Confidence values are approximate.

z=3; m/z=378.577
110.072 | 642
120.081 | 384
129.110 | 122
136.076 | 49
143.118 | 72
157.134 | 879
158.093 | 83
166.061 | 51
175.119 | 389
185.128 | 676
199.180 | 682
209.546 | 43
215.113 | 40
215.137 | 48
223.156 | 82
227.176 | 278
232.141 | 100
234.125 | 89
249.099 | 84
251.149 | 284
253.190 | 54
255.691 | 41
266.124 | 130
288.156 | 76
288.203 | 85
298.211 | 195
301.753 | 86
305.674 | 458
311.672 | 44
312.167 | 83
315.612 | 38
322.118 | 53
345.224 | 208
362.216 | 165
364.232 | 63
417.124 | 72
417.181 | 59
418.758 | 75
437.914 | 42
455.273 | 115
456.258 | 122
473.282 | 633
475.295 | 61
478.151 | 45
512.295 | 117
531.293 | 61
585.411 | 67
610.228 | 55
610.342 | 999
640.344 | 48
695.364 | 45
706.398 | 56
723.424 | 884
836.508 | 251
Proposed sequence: LALILHQLGR
Probability: 99%
Next best: none found
PTMs: none; Formula: C52H92N16O12; Share of listed intensity explained: 80%; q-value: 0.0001; Taxon: Homo sapiens; Measured neutral mass: 1132.709 Da; Order taken from the database: L1-A2
Fragment annotation: y5 610.342; y6 723.424; a2 157.134; internal LI-CO 199.180; b2 185.128; immonium H 110.072; y4 473.282; y5^2 305.674; y1 175.119; internal LH 251.149; internal LI 227.176; y7 836.508; y3 345.224; b3 298.211; y6^2 362.216; internal HQ 266.124; y4-NH3 456.258; y4-H2O 455.273; y2 232.141; y1-NH3 158.093; internal LH-CO 223.156; y7^2 418.758; internal ILH 364.232; y8^2 475.295; y6-NH3 706.398; y2-NH3 215.113

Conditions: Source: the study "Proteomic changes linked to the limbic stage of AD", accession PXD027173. Sample organism: Homo sapiens. Proteolysis: trypsin. MS/MS on Q Exactive HF, fragmentation by HCD.